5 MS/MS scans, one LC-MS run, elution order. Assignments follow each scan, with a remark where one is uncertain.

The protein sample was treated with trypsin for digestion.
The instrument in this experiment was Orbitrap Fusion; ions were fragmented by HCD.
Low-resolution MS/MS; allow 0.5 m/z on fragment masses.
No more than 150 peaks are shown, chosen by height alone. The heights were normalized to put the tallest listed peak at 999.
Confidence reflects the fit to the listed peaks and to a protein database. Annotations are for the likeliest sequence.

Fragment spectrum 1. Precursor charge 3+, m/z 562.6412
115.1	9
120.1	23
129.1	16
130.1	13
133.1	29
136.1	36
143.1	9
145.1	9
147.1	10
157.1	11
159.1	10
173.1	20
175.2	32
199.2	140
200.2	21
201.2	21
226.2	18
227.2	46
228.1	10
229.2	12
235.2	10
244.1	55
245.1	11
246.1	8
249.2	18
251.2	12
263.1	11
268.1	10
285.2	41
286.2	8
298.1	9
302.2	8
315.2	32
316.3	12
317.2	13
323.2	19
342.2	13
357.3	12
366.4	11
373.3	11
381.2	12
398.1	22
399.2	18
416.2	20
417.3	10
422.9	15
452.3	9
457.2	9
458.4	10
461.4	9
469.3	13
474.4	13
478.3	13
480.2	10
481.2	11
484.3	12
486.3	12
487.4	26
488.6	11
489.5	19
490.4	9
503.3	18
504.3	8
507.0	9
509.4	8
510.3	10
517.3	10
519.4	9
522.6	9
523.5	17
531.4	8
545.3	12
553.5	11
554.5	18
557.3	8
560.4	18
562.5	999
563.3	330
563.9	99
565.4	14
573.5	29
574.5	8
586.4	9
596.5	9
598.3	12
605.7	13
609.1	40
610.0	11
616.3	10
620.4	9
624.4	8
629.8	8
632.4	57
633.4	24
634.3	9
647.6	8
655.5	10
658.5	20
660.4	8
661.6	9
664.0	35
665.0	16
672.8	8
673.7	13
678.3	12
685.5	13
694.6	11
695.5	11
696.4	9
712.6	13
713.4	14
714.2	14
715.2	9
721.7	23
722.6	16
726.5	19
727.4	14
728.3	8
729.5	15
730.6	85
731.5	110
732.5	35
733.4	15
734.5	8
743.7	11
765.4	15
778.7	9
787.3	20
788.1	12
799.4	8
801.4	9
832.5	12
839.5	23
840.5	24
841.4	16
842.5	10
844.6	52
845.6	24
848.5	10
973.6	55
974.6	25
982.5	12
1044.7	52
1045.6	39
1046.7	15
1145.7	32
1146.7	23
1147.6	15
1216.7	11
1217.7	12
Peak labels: y1-H2O at 157.1, y1 at 175.2, a2 at 199.2, b2 at 227.2, y2-H2O at 285.2, b3 at 342.2, y6++ at 366.4, y7++ at 422.9, b4-H2O at 452.3, y4-NH3 at 486.3, y4 at 503.3, y4 isotope at 504.3, y10++ at 573.5, y11++ at 609.1, b6-H2O at 624.4, y5 at 632.4, y5 isotope at 633.4, b7 at 713.4, y13++ at 730.6, y6 at 731.5, y6 isotope at 732.5, y7 at 844.6, y7 isotope at 845.6, y8 at 973.6, y8 isotope at 974.6, y9 at 1044.7, y9 isotope at 1045.6, y10 at 1145.7, y10 isotope at 1146.7, y11 at 1216.7
Peptide candidates:
* LIDQATAEIVET(+27.99)AKR (very likely)
Mass error: +1.3 ppm; Cleavages seen: 11 of 14; Observed mass: 1684.902 Da; Residues the ladder does not order: T12-K14

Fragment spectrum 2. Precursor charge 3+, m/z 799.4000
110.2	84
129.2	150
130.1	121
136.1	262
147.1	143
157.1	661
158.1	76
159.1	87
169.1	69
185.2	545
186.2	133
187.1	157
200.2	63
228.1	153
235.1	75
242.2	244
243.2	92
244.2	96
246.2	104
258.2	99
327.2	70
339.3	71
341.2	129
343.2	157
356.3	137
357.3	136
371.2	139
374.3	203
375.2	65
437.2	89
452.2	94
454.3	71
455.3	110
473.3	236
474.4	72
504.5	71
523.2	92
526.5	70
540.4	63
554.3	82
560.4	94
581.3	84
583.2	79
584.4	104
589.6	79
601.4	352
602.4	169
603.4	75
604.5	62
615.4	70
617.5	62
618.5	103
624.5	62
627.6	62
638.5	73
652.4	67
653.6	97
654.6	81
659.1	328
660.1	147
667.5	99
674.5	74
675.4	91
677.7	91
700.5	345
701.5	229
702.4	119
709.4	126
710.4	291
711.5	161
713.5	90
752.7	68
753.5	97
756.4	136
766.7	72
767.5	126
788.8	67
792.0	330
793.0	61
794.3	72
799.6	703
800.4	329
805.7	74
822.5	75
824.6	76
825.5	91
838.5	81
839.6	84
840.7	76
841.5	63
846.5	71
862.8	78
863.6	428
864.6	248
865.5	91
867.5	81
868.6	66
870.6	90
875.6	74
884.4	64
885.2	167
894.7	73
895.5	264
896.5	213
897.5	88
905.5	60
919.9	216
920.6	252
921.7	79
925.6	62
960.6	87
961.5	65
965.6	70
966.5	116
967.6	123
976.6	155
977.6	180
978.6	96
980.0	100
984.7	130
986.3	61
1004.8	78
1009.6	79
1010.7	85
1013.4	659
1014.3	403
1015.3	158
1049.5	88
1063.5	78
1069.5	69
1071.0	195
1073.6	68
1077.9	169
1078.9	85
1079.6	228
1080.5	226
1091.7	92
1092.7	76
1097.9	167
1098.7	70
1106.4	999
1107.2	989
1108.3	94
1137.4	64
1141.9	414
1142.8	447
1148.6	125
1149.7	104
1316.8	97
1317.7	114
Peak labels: no assignments
Peptide candidates: unknown
Observed mass: 2395.178 Da

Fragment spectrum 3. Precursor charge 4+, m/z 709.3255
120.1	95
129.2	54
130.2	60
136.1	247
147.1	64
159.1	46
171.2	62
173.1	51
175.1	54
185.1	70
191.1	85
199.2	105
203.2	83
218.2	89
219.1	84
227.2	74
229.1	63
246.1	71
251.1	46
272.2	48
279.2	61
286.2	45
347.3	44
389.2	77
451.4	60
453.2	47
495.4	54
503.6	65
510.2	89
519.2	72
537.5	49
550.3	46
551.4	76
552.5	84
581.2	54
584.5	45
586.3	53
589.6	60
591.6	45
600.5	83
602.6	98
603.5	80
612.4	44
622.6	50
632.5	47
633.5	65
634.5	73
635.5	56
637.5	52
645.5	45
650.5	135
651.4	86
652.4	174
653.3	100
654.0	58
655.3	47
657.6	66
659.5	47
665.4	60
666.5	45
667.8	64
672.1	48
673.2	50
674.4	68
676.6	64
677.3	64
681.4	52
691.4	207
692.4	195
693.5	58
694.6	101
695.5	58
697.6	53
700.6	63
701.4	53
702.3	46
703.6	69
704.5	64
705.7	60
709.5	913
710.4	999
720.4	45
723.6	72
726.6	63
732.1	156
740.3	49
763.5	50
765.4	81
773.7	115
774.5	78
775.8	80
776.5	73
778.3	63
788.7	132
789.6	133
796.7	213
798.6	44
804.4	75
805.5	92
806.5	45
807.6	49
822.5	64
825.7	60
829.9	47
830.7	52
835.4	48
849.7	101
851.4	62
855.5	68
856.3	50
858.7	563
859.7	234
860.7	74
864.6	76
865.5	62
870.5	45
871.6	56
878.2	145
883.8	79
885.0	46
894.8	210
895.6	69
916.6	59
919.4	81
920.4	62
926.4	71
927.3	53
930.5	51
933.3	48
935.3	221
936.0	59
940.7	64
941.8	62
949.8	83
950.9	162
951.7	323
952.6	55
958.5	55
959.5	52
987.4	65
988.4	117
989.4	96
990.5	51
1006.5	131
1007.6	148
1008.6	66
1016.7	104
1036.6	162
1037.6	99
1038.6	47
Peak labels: immonium Y at 136.1, y1 at 147.1, y2 at 218.2, y3 at 347.3, y4 or y14-H2O+++ at 510.2, b4 at 519.2, y6 at 652.4, b6 at 691.4, y7 at 765.4, y14++ at 773.7, b7 at 804.4, y16++ at 858.7, b16++ at 885.0, b8 at 919.4, y9 at 951.7, y9 isotope at 952.6, b9 at 1006.5
Peptide candidates:
* HCM[+15.9949]MN[+0.9840]GLDSIGLTLQHDDAIAAYEAK (toss-up)
* HCMM[+15.9949]N[+0.9840]GLDSIGLTLQHDDAIAAYEAK (toss-up)
Observed mass: 2833.273 Da

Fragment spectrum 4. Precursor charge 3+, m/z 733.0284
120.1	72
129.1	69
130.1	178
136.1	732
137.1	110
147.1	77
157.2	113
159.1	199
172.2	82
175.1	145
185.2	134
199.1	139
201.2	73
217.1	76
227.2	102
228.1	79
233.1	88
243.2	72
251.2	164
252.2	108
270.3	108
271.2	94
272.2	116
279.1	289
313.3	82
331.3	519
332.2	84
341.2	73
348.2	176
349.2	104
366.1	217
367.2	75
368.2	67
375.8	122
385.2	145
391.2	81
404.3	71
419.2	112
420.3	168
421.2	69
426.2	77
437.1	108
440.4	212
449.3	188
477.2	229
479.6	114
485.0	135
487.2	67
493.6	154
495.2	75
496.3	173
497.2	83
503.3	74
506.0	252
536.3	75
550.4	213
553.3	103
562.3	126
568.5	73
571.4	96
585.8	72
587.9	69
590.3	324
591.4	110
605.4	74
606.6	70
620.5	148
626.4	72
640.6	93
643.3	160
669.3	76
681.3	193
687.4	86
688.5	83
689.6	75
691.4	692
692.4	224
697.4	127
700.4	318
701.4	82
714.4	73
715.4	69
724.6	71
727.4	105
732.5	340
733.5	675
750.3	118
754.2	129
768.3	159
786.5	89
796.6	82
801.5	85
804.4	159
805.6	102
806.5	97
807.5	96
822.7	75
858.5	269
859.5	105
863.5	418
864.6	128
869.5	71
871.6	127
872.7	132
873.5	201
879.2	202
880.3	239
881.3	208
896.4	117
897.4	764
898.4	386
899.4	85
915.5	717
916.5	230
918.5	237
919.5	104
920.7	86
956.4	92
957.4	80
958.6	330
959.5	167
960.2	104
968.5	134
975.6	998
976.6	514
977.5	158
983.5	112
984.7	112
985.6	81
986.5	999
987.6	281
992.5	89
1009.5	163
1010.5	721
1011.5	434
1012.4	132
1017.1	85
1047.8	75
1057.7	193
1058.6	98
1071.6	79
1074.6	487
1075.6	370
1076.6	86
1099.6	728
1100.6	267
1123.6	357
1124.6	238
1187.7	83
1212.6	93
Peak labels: y1-H2O at 157.2, y1 at 175.1, b6++ at 341.2, b3-H2O at 348.2, b3 at 366.1, b3 isotope at 367.2, b8++ at 449.3, y4 at 477.2, b4 at 495.2, b9++ at 506.0, b10++ at 562.3, y5 at 590.3, y5 isotope at 591.4, b12++ at 640.6, b6 at 681.3, y6 at 691.4, y6 isotope at 692.4, b13++ at 697.4, b7 at 768.3, y7-H2O at 786.5, y7 or b15++ at 804.4, b8-NH3 at 880.3, b8 at 897.4, b8 isotope at 898.4, y8 at 918.5, y8 isotope at 919.5, y9 at 975.6, y9 isotope at 976.6, b18++ at 983.5, b9 at 1010.5, b9 isotope at 1011.5, y10 at 1074.6, y10 isotope at 1075.6, b10 at 1123.6, b10 isotope at 1124.6, y11 at 1187.7
Peptide candidates:
* HNNQ(+0.98)GESELIVGNLTLNMGR (likely)
* HNN(+0.98)QGESELIVGNLTLNMGR (long shot)
* HN(+0.98)NQGESELIVGNLTLNMGR (long shot)
Observed mass: 2196.063 Da

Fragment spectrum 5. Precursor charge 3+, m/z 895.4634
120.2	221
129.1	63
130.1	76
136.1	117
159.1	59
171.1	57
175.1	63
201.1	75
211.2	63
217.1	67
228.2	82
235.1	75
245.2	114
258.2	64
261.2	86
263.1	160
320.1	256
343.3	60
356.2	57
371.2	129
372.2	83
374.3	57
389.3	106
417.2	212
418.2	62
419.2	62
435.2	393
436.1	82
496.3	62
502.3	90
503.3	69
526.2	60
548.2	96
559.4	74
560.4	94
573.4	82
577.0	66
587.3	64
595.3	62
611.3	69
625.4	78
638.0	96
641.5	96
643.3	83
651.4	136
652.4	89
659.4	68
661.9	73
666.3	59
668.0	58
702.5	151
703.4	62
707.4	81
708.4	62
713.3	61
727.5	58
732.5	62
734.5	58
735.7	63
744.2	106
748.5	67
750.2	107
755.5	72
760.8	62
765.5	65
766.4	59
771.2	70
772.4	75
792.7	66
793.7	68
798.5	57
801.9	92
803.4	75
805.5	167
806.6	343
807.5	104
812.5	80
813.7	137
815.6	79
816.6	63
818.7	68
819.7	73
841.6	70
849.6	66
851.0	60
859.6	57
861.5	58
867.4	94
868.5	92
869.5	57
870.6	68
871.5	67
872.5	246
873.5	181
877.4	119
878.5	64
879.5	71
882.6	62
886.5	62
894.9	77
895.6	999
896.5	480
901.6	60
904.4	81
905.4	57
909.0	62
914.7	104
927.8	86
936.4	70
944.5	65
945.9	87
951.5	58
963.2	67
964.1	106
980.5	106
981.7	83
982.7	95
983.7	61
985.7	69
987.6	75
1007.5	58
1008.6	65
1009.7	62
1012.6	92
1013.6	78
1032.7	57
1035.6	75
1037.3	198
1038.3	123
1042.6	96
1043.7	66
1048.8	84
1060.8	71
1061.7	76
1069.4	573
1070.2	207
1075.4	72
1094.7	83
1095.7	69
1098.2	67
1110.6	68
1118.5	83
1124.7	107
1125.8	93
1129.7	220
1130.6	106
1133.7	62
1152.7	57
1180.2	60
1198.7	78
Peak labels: immonium F at 120.2, y1-H2O at 129.1, a2 at 235.1, b2-H2O at 245.2, y2 at 261.2, b2 at 263.1, b3 at 320.1, y3-H2O at 371.2, y3 at 389.3, b4-H2O at 417.2, b4-H2O isotope at 418.2, b4 at 435.2, b4 isotope at 436.1, y4 at 502.3, b5 at 548.2, y5 at 573.4, y6 at 702.5, y6 isotope at 703.4, y14++ at 744.2, y8 at 872.5, y17++ at 914.7, y18++ at 964.1, y9 at 985.7, y10 at 1042.6, y10 isotope at 1043.7, y20++ at 1069.4, y11 at 1129.7, y11 isotope at 1130.6, b11 at 1198.7
Peptide candidates:
* (+27.99)-SFGDIPLVHGM(+15.99)PFISGIGIEALQNK (likely)
Observed mass: 2683.368 Da